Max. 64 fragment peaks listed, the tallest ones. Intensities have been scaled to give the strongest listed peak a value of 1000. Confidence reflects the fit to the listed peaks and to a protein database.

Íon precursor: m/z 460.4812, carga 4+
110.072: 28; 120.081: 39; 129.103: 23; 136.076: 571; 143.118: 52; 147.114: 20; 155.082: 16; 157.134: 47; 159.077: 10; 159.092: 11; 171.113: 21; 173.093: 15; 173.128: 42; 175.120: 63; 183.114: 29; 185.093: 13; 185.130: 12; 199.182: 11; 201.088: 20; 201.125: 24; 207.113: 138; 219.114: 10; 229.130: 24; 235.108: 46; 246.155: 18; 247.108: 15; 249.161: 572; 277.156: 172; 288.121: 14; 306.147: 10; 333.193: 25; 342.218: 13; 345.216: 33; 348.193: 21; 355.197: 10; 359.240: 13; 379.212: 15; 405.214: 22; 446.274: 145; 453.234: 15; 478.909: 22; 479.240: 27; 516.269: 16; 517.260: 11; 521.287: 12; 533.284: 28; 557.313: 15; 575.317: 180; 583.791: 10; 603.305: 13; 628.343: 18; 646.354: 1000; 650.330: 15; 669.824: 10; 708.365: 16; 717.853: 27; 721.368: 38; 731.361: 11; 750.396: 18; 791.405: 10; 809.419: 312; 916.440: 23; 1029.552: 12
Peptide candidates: {"SFAVPGNHLGQQSHGFR": 0.90}
Chemical formula: C81H119N27O23
Calculated monoisotopic mass: 1837.8972 Da
Mass error: -0.8 ppm
Observed mass: 1837.896 Da
Peaks accounted for:
| m/z | ion |
|---|---|
| 175.120 | y1+ |
| 379.212 | y3+ |
| 516.269 | y4+ |
| 603.305 | y5+ |
| 731.361 | y6+ |
| 916.440 | y8+ |
| 583.791 | y10++ |
| 717.853 | y13++ |
| 478.909 | y13+++ |
| 235.108 | b2+ |
| 306.147 | b3+ |
| 405.214 | b4+ |
| 453.234 | b9-H2O++ |
| 207.113 | a2+ |
| 110.072 | immonium H |
| 120.081 | immonium F |
| 479.240 | y13+++ isotope |

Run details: Protease for the digest: trypsin. Spectra were acquired by HCD fragmentation.